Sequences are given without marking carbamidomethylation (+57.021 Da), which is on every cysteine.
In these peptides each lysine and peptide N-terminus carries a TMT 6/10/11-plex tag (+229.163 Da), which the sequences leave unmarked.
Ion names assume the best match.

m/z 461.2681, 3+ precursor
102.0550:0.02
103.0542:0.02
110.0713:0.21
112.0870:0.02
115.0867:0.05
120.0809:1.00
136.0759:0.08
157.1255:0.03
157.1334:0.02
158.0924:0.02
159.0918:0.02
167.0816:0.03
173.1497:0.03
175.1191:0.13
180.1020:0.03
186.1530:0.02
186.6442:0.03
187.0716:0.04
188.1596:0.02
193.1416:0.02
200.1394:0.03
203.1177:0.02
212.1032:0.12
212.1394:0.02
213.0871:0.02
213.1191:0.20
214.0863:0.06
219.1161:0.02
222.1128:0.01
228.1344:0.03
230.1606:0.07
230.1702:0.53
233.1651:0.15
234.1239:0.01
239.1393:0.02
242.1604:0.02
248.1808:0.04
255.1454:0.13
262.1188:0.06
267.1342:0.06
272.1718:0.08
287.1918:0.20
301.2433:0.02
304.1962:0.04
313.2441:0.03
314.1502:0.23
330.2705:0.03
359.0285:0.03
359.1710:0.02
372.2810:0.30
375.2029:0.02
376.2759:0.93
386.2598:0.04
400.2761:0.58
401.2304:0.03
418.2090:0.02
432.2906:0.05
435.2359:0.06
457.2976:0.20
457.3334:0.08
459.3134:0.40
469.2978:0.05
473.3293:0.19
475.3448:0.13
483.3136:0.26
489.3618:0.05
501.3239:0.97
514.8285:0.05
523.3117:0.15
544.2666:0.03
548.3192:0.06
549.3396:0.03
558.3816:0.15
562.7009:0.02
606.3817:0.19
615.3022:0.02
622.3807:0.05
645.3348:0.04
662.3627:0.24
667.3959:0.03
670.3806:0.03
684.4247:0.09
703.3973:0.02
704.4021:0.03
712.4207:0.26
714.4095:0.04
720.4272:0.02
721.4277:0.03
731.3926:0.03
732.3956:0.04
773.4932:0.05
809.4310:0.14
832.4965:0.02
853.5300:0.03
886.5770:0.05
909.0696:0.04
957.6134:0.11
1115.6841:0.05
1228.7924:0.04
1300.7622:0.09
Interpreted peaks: 376.2759 (y1 +K), 523.3117 (y2 +M(ox)), 670.3806 (y3 +F), 287.1918 (b1 +G), 400.2761 (b2 +I), 501.3239 (b3 +T), 712.4207 (b5 +PN), 459.3134 (y2-CH4SO), 606.3817 (y3-CH4SO), 720.4272 (y4-CH4SO), 483.3136 (b3-H2O), 372.2810 (a2), 473.3293 (a3), 684.4247 (a5), 212.1032 (internal PN), 234.1239 (internal NF-CO), 262.1188 (internal NF), 359.1710 (internal PNF), 120.0809 (imm. F), 230.1702 (intact tag)
Proposed sequence: GITPNFM(ox)K
Posterior probability: 98%
Elemental formula: C57[13C]8H106N12[15N]2O16S; Bond coverage: 6 of 7; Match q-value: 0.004; Source protein: Mitochondrial adenyl nucleotide antiporter SLC25A24 (SLC25A24, Q6NUK1); Position in protein: 446-453; Species: Homo sapiens; Order not fixed by the main ion series: P4-N5

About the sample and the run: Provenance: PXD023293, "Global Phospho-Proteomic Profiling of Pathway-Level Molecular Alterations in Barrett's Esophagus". Sampled organism(s): Homo sapiens. The sample: material: esophageal biopsy; multiplexed: Barrett's esophagus, paired adjacent normal and non-Barrett's control biopsies. The proteins were cleaved with trypsin. Spectrometer: Q Exactive HF-X. Where isotope peaks gave a fragment's charge, it was converted to its singly charged m/z.